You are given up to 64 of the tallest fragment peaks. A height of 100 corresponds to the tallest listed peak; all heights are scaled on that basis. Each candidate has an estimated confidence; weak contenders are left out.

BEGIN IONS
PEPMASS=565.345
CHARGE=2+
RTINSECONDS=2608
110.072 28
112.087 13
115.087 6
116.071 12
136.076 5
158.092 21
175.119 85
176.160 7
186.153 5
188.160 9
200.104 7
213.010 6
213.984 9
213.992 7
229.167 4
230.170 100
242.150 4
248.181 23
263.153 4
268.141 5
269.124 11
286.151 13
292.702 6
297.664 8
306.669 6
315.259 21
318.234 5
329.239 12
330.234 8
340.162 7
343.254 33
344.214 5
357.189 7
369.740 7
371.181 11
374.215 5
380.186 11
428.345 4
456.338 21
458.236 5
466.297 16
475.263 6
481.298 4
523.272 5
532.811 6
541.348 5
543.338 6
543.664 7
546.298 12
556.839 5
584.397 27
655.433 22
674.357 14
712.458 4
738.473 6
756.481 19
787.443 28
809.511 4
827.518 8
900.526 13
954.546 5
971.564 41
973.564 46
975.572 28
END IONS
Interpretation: [TMT6plex]-LLQATAQR [confident]
Chemical formula: C46[13C]4H89N14[15N]O14 | Monoisotopic mass: 1128.6818 Da | Bond coverage: 7 of 7 | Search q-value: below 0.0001 | Protein match: Spectrin alpha, erythrocytic 1 (SPTA1, F6ZK25) | Protein positions: 663-670 | Taxon: Equus caballus | Precursor neutral mass: 1128.675 Da
Assigned peaks: 230.170 intact tag, 175.119 y1, 343.254 b1, 787.443 y7, 584.397 b3, 655.433 b4, 315.259 a1, 456.338 b2, 158.092 y1-NH3, 756.481 b5, 674.357 y6, 286.151 y2-NH3, 112.087 Imm-R-NH3, 546.298 y5, 827.518 b6, 200.104 internal-QA, 357.189 y3-NH3, 738.473 b5-H2O, 475.263 y4, 458.236 y4-NH3, 556.839 precursor-NH3++, 374.215 y3, 428.345 a2, 242.150 internal-LQ, 809.511 b6-H2O

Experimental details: Organism(s): Equus caballus. Recorded for this sample: strain: Warmblood; material: gluteus medius muscle; mixed groups: myofibrillar myopathy and control horses in one TMT10 set; extract: RIPA buffer protein extract, tryptic peptides. The proteins were cleaved with trypsin. Recorded on Q Exactive HF.